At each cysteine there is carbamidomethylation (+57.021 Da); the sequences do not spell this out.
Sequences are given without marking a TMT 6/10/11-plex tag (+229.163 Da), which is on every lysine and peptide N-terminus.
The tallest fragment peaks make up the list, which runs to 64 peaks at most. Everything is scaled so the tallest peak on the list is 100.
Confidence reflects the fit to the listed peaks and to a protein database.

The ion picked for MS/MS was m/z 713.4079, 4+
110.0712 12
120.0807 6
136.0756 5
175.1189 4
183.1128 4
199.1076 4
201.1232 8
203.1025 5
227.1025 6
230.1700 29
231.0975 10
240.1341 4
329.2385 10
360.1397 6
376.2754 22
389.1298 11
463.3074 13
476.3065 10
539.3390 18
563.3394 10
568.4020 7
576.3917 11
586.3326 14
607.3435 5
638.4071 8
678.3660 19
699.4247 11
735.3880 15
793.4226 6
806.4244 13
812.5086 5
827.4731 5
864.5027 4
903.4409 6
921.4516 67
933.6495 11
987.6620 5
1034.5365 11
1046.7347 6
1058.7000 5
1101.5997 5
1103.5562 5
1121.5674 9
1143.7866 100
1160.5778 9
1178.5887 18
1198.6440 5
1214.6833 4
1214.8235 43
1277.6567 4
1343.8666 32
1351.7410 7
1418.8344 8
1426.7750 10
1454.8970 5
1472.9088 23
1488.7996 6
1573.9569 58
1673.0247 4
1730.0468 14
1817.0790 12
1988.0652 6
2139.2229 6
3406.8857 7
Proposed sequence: VFSN[Deamidated]GADLSGVTEEAPLKLSK
Confidence: very high, 99%
Not ruled out: none
Calculated monoisotopic mass: 2849.5995 Da
Precursor mass error: +1.1 ppm
Intensity explained: 76%
Bonds covered: 20 of 20
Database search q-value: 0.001
Protein match: Alpha-1-antitrypsin (SERPINA1, P01009)
Organism: Homo sapiens
Observed mass: 2849.602 Da
Order not fixed by the main ion series: none
Assigned peaks: y1 (376.2754) | y2 (463.3074) | y3 (576.3917) | y4 (933.6495) | y5 (1046.7347) | y6 (1143.7866) | y7 (1214.8235) | y8 (1343.8666) | y9 (1472.9088) | y10 (1573.9569) | y11 (1673.0247) | y12 (1730.0468) | y13 (1817.0790) | b1 (329.2385) | b2 (476.3065) | b3 (563.3394) | b4 (678.3660) | b5 (735.3880) | b6 (806.4244) | b7 (921.4516) | b8 (1034.5365) | b9 (1121.5674) | b10 (1178.5887) | b11 (1277.6567) | y9-H2O (1454.8970) | b7-H2O (903.4409) | b9-H2O (1103.5562) | b10-H2O (1160.5778) | LS-H2O internal (183.1128) | LS internal (201.1232) | TE-CO internal (203.1025) | TE internal (231.0975) | TEE internal (360.1397) | PLK internal (568.4020) | immonium F (120.0807) | whole tag (230.1700)

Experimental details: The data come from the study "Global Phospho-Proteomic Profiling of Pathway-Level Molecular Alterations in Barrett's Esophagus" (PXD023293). Sample: Homo sapiens. The sample: material: esophageal biopsy; multiplexed: Barrett's esophagus, paired adjacent normal and non-Barrett's control biopsies. Digestion: trypsin. The mass spectrometer used for acquisition was Q Exactive HF-X. Fragment peaks have been charge-reduced to 1+ wherever their charge could be determined.